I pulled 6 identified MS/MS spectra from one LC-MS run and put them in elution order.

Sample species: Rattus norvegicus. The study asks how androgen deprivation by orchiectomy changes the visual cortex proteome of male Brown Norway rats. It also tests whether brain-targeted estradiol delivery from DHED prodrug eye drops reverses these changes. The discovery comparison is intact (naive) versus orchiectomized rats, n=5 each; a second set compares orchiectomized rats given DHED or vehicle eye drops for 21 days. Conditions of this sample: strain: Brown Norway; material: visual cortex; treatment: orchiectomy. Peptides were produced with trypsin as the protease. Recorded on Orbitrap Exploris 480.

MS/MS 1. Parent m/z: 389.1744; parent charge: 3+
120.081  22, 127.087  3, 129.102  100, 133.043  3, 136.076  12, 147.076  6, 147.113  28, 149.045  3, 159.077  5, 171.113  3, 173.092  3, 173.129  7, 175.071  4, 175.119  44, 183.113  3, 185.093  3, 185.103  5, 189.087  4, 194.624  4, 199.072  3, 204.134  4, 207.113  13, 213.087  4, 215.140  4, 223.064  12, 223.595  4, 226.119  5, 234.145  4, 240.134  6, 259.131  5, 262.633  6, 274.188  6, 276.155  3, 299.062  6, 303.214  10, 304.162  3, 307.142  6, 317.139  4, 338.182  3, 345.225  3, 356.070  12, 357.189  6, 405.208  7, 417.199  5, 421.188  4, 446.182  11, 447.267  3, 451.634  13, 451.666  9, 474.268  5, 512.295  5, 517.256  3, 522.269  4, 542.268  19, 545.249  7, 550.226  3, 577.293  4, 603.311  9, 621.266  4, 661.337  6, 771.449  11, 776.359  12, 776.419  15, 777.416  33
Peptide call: C[Carbamidomethyl]REVAENC[Carbamidomethyl]K (high)
Formula: C44H76N16O17S2
Error: -0.2 ppm
Protein's organism: Rattus norvegicus
Residues whose order the peaks leave open: C1-R2
Annotation:
120.081  22 [?], 127.087  3 [?], 129.102  100 [y1-H2O], 133.043  3 [a1], 136.076  12 [?], 147.076  6 [?], 147.113  28 [y1], 149.045  3 [?], 159.077  5 [?], 171.113  3 [?], 173.092  3 [?], 173.129  7 [?], 175.071  4 [?], 175.119  44 [?], 183.113  3 [?], 185.093  3 [?], 185.103  5 [?], 189.087  4 [?], 194.624  4 [?], 199.072  3 [?], 204.134  4 [?], 207.113  13 [?], 213.087  4 [?], 215.140  4 [?], 223.064  12 [?], 223.595  4 [b3 2+], 226.119  5 [?], 234.145  4 [?], 240.134  6 [?], 259.131  5 [?], 262.633  6 [?], 274.188  6 [?], 276.155  3 [?], 299.062  6 [?], 303.214  10 [?], 304.162  3 [?], 307.142  6 [y2], 317.139  4 [b2], 338.182  3 [?], 345.225  3 [?], 356.070  12 [?], 357.189  6 [?], 405.208  7 [?], 417.199  5 [?], 421.188  4 [y3], 446.182  11 [b3], 447.267  3 [?], 451.634  13 [?], 451.666  9 [?], 474.268  5 [?], 512.295  5 [?], 517.256  3 [a4], 522.269  4 [?], 542.268  19 [?], 545.249  7 [b4], 550.226  3 [y4], 577.293  4 [?], 603.311  9 [?], 621.266  4 [y5], 661.337  6 [?], 771.449  11 [?], 776.359  12 [?], 776.419  15 [?], 777.416  33 [?]

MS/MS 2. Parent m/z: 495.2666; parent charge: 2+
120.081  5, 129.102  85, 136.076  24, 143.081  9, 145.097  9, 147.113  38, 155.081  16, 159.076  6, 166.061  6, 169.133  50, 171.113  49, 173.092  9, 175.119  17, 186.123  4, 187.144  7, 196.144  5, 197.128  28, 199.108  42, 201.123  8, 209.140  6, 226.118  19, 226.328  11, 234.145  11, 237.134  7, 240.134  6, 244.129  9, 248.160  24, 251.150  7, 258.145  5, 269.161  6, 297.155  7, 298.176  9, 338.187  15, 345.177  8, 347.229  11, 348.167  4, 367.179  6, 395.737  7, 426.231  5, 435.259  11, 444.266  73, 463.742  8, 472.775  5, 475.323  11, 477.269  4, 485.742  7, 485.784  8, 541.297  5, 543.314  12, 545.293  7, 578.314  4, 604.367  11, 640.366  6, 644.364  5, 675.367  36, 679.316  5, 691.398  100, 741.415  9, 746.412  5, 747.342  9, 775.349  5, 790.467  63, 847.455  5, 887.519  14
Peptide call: AATAPTATASK (very high)
Formula: C41H72N12O16
Error: -0.3 ppm
Protein's organism: Rattus norvegicus
Residues whose order the peaks leave open: A7-A9
Annotation:
120.081  5 [?], 129.102  85 [y1-H2O], 136.076  24 [?], 143.081  9 [b2], 145.097  9 [?], 147.113  38 [y1], 155.081  16 [?], 159.076  6 [?], 166.061  6 [?], 169.133  50 [?], 171.113  49 [?], 173.092  9 [?], 175.119  17 [?], 186.123  4 [?], 187.144  7 [?], 196.144  5 [?], 197.128  28 [?], 199.108  42 [?], 201.123  8 [?], 209.140  6 [?], 226.118  19 [b3-H2O], 226.328  11 [?], 234.145  11 [y2], 237.134  7 [?], 240.134  6 [?], 244.129  9 [b3], 248.160  24 [?], 251.150  7 [?], 258.145  5 [?], 269.161  6 [?], 297.155  7 [b4-H2O], 298.176  9 [?], 338.187  15 [y7 2+], 345.177  8 [?], 347.229  11 [?], 348.167  4 [?], 367.179  6 [?], 395.737  7 [?], 426.231  5 [?], 435.259  11 [?], 444.266  73 [?], 463.742  8 [?], 472.775  5 [?], 475.323  11 [?], 477.269  4 [y5], 485.742  7 [?], 485.784  8 [?], 541.297  5 [?], 543.314  12 [?], 545.293  7 [?], 578.314  4 [y6], 604.367  11 [?], 640.366  6 [?], 644.364  5 [?], 675.367  36 [y7], 679.316  5 [?], 691.398  100 [?], 741.415  9 [?], 746.412  5 [?], 747.342  9 [?], 775.349  5 [?], 790.467  63 [?], 847.455  5 [y9], 887.519  14 [?]
Likely interfering peptide: TPVSEKVTK (2+), giving b2 (199.11), y2 (248.16), b3 (298.18), y3 (347.23), y4 (475.32), y5 (604.37), y6 (691.40), b7 (741.42), y7 (790.47), y8 (887.52)

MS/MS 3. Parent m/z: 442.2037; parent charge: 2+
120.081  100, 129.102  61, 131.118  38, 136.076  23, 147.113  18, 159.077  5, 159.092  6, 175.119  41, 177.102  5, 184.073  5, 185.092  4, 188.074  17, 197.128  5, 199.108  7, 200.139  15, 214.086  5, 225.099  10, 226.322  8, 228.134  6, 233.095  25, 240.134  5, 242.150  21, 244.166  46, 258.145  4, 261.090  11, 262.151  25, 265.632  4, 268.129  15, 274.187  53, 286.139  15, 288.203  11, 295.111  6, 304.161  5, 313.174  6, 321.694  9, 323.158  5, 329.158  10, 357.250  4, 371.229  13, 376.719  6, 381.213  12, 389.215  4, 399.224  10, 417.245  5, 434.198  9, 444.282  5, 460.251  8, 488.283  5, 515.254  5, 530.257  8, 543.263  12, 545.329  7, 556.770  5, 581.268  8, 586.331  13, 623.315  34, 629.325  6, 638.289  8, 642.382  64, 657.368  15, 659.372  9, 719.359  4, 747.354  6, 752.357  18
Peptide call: MEYADVR (very high)
Formula: C37H58N10O13S
Error: +2.6 ppm
Protein's organism: Rattus norvegicus
Residues whose order the peaks leave open: none
Annotation:
120.081  100 [?], 129.102  61 [?], 131.118  38 [?], 136.076  23 [immonium Y], 147.113  18 [?], 159.077  5 [?], 159.092  6 [?], 175.119  41 [y1], 177.102  5 [?], 184.073  5 [?], 185.092  4 [?], 188.074  17 [?], 197.128  5 [?], 199.108  7 [?], 200.139  15 [?], 214.086  5 [?], 225.099  10 [?], 226.322  8 [?], 228.134  6 [?], 233.095  25 [a2], 240.134  5 [?], 242.150  21 [?], 244.166  46 [?], 258.145  4 [?], 261.090  11 [b2], 262.151  25 [?], 265.632  4 [?], 268.129  15 [?], 274.187  53 [y2], 286.139  15 [int. ADV], 288.203  11 [?], 295.111  6 [?], 304.161  5 [?], 313.174  6 [?], 321.694  9 [?], 323.158  5 [?], 329.158  10 [?], 357.250  4 [?], 371.229  13 [?], 376.719  6 [?], 381.213  12 [?], 389.215  4 [y3], 399.224  10 [?], 417.245  5 [?], 434.198  9 [?], 444.282  5 [?], 460.251  8 [y4], 488.283  5 [?], 515.254  5 [?], 530.257  8 [?], 543.263  12 [?], 545.329  7 [?], 556.770  5 [?], 581.268  8 [?], 586.331  13 [?], 623.315  34 [y5], 629.325  6 [?], 638.289  8 [?], 642.382  64 [?], 657.368  15 [?], 659.372  9 [?], 719.359  4 [?], 747.354  6 [?], 752.357  18 [y6]

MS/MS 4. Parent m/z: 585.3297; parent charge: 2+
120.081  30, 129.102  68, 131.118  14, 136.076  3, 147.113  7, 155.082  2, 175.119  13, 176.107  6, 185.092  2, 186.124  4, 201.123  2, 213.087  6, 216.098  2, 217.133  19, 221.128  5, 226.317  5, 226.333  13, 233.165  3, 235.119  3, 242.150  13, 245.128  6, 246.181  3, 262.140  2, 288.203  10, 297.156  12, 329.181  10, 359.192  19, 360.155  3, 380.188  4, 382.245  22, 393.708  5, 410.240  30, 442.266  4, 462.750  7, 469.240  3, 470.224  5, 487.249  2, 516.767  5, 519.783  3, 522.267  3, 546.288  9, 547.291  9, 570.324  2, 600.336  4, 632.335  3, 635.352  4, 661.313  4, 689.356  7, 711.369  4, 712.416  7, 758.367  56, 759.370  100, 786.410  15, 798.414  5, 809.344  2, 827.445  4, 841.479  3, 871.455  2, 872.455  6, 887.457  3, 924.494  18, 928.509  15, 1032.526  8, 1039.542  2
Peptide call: LQSLQLQPDK (high)
Formula: C51H88N14O17
Error: -0.3 ppm
Residues whose order the peaks leave open: L1-Q2
Annotation:
120.081  30 [?], 129.102  68 [y1-H2O], 131.118  14 [?], 136.076  3 [?], 147.113  7 [y1], 155.082  2 [?], 175.119  13 [?], 176.107  6 [?], 185.092  2 [?], 186.124  4 [?], 201.123  2 [?], 213.087  6 [?], 216.098  2 [?], 217.133  19 [?], 221.128  5 [?], 226.317  5 [?], 226.333  13 [?], 233.165  3 [?], 235.119  3 [?], 242.150  13 [b2], 245.128  6 [?], 246.181  3 [?], 262.140  2 [y2], 288.203  10 [?], 297.156  12 [?], 329.181  10 [b3], 359.192  19 [y3], 360.155  3 [?], 380.188  4 [?], 382.245  22 [?], 393.708  5 [?], 410.240  30 [?], 442.266  4 [b4], 462.750  7 [?], 469.240  3 [y4-H2O], 470.224  5 [y4-NH3], 487.249  2 [y4], 516.767  5 [?], 519.783  3 [y9-H2O 2+], 522.267  3 [?], 546.288  9 [?], 547.291  9 [?], 570.324  2 [b5], 600.336  4 [y5], 632.335  3 [?], 635.352  4 [?], 661.313  4 [?], 689.356  7 [?], 711.369  4 [y6-NH3], 712.416  7 [?], 758.367  56 [?], 759.370  100 [?], 786.410  15 [?], 798.414  5 [?], 809.344  2 [?], 827.445  4 [?], 841.479  3 [y7], 871.455  2 [?], 872.455  6 [?], 887.457  3 [?], 924.494  18 [?], 928.509  15 [y8], 1032.526  8 [?], 1039.542  2 [y9-NH3]

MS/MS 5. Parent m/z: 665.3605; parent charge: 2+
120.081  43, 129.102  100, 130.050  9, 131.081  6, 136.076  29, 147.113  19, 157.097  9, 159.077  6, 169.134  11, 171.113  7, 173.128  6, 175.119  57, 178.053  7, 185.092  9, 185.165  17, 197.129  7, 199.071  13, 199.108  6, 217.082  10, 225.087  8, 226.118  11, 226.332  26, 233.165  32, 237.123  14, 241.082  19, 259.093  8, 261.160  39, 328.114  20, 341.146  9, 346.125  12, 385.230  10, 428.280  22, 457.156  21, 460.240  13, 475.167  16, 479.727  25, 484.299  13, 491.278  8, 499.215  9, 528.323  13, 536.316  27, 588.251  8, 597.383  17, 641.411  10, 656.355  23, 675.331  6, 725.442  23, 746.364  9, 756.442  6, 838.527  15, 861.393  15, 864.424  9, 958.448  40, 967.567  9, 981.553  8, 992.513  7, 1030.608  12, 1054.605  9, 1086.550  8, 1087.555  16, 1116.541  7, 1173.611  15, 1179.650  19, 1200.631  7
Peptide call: [Acetyl]-SESELQLVARR (very high)
Formula: C55H96N18O20
Error: +1.2 ppm
Residues whose order the peaks leave open: Q6-R10
Annotation:
120.081  43 [?], 129.102  100 [?], 130.050  9 [b1], 131.081  6 [?], 136.076  29 [?], 147.113  19 [?], 157.097  9 [?], 159.077  6 [?], 169.134  11 [?], 171.113  7 [?], 173.128  6 [?], 175.119  57 [y1], 178.053  7 [?], 185.092  9 [?], 185.165  17 [?], 197.129  7 [?], 199.071  13 [?], 199.108  6 [?], 217.082  10 [?], 225.087  8 [?], 226.118  11 [?], 226.332  26 [?], 233.165  32 [?], 237.123  14 [?], 241.082  19 [b2-H2O], 259.093  8 [b2], 261.160  39 [?], 328.114  20 [b3-H2O], 341.146  9 [?], 346.125  12 [b3], 385.230  10 [y3-NH3], 428.280  22 [y7 2+], 457.156  21 [b4-H2O], 460.240  13 [?], 475.167  16 [b4], 479.727  25 [?], 484.299  13 [y4-NH3], 491.278  8 [?], 499.215  9 [?], 528.323  13 [?], 536.316  27 [y9 2+], 588.251  8 [b5], 597.383  17 [y5-NH3], 641.411  10 [?], 656.355  23 [precursor-H2O 2+], 675.331  6 [?], 725.442  23 [y6-NH3], 746.364  9 [?], 756.442  6 [?], 838.527  15 [y7-NH3], 861.393  15 [?], 864.424  9 [?], 958.448  40 [?], 967.567  9 [y8-NH3], 981.553  8 [?], 992.513  7 [?], 1030.608  12 [?], 1054.605  9 [y9-NH3], 1086.550  8 [?], 1087.555  16 [?], 1116.541  7 [?], 1173.611  15 [?], 1179.650  19 [?], 1200.631  7 [?]

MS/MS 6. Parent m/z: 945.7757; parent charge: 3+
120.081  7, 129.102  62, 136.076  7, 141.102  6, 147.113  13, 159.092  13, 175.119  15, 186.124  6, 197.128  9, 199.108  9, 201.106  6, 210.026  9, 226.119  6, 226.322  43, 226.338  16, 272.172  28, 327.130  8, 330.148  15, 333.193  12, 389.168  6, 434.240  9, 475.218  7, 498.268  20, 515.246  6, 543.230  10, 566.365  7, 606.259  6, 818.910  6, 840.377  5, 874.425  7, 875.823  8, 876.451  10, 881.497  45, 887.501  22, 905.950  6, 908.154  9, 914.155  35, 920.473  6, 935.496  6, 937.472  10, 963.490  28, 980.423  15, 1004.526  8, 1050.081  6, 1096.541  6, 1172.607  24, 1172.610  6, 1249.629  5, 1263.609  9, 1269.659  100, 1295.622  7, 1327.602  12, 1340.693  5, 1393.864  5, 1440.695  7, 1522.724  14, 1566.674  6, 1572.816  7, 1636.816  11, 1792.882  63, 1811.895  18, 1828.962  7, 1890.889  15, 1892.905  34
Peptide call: MPTFESEETKDAEAPPAQNSQLTWK (high)
Formula: C123H187N31O44S
Error: -0.6 ppm
Protein's organism: Rattus norvegicus
Residues whose order the peaks leave open: M1-T3, F4-E5, S6-E13, P16-Q18, N19-L22
Annotation:
120.081  7 [immonium F], 129.102  62 [y1-H2O], 136.076  7 [?], 141.102  6 [?], 147.113  13 [y1], 159.092  13 [immonium W], 175.119  15 [?], 186.124  6 [?], 197.128  9 [?], 199.108  9 [?], 201.106  6 [a2], 210.026  9 [?], 226.119  6 [?], 226.322  43 [?], 226.338  16 [?], 272.172  28 [?], 327.130  8 [?], 330.148  15 [b3], 333.193  12 [y2], 389.168  6 [?], 434.240  9 [y3], 475.218  7 [int. PTFE], 498.268  20 [?], 515.246  6 [?], 543.230  10 [?], 566.365  7 [?], 606.259  6 [b5], 818.910  6 [?], 840.377  5 [?], 874.425  7 [?], 875.823  8 [?], 876.451  10 [y7], 881.497  45 [?], 887.501  22 [?], 905.950  6 [?], 908.154  9 [?], 914.155  35 [?], 920.473  6 [?], 935.496  6 [?], 937.472  10 [?], 963.490  28 [?], 980.423  15 [?], 1004.526  8 [?], 1050.081  6 [?], 1096.541  6 [?], 1172.607  24 [y10], 1172.610  6 [?], 1249.629  5 [?], 1263.609  9 [?], 1269.659  100 [y11], 1295.622  7 [?], 1327.602  12 [?], 1340.693  5 [y12], 1393.864  5 [?], 1440.695  7 [?], 1522.724  14 [?], 1566.674  6 [b14], 1572.816  7 [?], 1636.816  11 [?], 1792.882  63 [?], 1811.895  18 [?], 1828.962  7 [?], 1890.889  15 [?], 1892.905  34 [?]